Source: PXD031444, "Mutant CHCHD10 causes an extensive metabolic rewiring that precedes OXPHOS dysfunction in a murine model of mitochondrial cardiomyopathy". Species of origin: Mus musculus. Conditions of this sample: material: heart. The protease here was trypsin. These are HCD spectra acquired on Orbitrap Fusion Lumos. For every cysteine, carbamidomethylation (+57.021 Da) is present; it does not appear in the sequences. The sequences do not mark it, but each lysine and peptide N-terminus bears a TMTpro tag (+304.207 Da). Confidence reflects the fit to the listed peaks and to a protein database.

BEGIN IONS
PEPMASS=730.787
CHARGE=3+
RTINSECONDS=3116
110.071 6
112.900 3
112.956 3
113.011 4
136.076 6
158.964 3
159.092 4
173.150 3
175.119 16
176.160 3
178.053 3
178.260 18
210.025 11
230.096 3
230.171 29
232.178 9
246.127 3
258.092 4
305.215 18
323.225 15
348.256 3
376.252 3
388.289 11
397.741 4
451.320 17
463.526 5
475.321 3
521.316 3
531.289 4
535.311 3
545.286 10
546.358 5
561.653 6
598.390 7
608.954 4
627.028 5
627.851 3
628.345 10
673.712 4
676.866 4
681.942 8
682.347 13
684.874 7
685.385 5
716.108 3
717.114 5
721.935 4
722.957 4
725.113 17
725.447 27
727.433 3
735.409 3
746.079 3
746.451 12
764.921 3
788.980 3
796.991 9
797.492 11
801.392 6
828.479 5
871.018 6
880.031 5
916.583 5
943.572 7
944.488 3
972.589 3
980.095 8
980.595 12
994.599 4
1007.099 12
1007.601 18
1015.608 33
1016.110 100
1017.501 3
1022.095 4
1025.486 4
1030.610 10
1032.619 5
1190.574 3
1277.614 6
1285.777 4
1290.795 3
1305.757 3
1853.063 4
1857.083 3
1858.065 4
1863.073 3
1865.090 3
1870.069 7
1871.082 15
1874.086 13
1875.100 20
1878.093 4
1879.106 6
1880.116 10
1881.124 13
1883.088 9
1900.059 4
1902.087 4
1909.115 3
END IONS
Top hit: AVRDALKTEFK
Match confidence: good
Modified residues: only the fixed ones
Elemental formula: C81[13C]21H171N19[15N]6O26
Calculated mass: 2189.3354 Da
Matched intensity: 18%
Backbone bonds with an ion: 7 of 10
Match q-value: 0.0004
Source protein: ATP synthase F(1) complex subunit epsilon, mitochondrial (Atp5f1e, P56382)
Location: 22-32
Taxon: Mus musculus
Assigned peaks:
m/z 305.215: whole tag
m/z 348.256: a1
m/z 376.252: b1
m/z 451.320: y1
m/z 475.321: b2
m/z 598.390: y2
m/z 681.942: b7²⁺
m/z 722.957: y7²⁺
m/z 725.113: prec-NH3³⁺
m/z 725.447: prec-NH3³⁺ iso1
m/z 727.433: y3
m/z 746.451: b4
m/z 796.991: b9²⁺
m/z 797.492: b9²⁺ iso1
m/z 828.479: y4